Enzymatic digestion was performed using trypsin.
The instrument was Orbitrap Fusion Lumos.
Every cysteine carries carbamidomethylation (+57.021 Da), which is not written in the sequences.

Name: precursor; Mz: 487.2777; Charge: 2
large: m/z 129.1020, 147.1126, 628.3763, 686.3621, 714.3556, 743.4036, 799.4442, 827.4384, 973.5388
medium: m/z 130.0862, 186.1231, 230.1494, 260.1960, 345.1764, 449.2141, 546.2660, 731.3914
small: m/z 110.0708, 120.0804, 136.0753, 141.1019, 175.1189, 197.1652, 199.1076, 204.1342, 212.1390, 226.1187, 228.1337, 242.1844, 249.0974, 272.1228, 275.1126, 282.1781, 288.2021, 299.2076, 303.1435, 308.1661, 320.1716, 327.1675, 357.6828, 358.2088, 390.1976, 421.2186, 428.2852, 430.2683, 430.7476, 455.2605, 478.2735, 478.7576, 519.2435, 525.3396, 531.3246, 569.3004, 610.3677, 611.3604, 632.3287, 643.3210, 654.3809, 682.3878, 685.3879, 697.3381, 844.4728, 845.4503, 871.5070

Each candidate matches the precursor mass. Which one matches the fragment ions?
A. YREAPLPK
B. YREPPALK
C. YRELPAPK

B. In terms of matched b and y ions, the counts are 6 for A, 12 for B and 6 for C.

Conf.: confident, 99%
Identified fragments:
ion	m/z
y1-18	129.1020
y1-17	130.0862
immonium Y	136.0753
y1	147.1126
y2-18	242.1844
y2	260.1960
int(PAL)	282.1781
b2-17	303.1435
b2	320.1716
b6^2	357.6828
a3	421.2186
y4	428.2852
b3	449.2141
p-18^2	478.2735
p-17^2	478.7576
y5	525.3396
b4	546.2660
b5	643.3210
y6	654.3809
a6	686.3621
b6	714.3556
a7	799.4442
b7	827.4384
p	973.5388
Probable co-eluting peptide: TKDPTAALR, charge 2, m/z 486.78; its peaks: y1 175.1189, b2 230.1494, y2 288.2021, b3 345.1764, y5 531.3246, y6 628.3763, y7 743.4036